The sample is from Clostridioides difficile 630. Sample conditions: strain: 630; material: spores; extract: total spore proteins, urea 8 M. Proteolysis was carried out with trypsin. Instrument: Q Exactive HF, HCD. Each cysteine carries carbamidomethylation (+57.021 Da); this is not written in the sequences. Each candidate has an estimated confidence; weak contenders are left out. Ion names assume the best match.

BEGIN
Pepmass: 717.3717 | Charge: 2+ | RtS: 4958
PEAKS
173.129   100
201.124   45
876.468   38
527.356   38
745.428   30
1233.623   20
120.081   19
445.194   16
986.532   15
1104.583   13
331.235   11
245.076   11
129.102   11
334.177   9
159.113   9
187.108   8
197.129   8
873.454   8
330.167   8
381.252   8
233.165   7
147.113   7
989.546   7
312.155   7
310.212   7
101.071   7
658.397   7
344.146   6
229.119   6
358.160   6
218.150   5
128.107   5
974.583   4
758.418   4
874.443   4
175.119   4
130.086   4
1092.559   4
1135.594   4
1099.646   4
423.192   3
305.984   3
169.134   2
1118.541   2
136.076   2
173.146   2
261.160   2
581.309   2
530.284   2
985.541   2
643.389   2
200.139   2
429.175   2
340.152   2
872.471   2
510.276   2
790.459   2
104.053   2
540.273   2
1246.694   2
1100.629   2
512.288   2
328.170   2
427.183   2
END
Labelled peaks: 147.113: y1, 218.150: y2, 331.235: y3, 527.356: y5, 658.397: y6, 745.428: y7, 876.468: y8, 989.546: y9, 1104.583: y10, 1233.623: y11, 201.124: b2, 330.167: b3, 445.194: b4, 129.102: y1-H2O, 130.086: y1-NH3, 200.139: y2-H2O, 312.155: b3-H2O, 427.183: b4-H2O, 173.129: a2, 169.134: PV-CO internal, 197.129: PV internal, 229.119: VE internal, 245.076: ED internal, 310.212: PVL internal, 328.170: MPV internal, 340.152: EDI-H2O internal, 344.146: VED internal, 358.160: EDI internal, 381.252: PVLA internal, 104.053: imm M
Proposed peptide: TVEDIMSMPVLAK
Confidence in the match: 99%
Elemental formula: C62H108N14O20S2
Calculated monoisotopic mass: 1432.7306 Da
Precursor error: -1.2 ppm
Matched intensity: 74%
Cleavages seen: 10 of 12
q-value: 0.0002
Order not fixed by the main ion series: T1-V2, P9-V10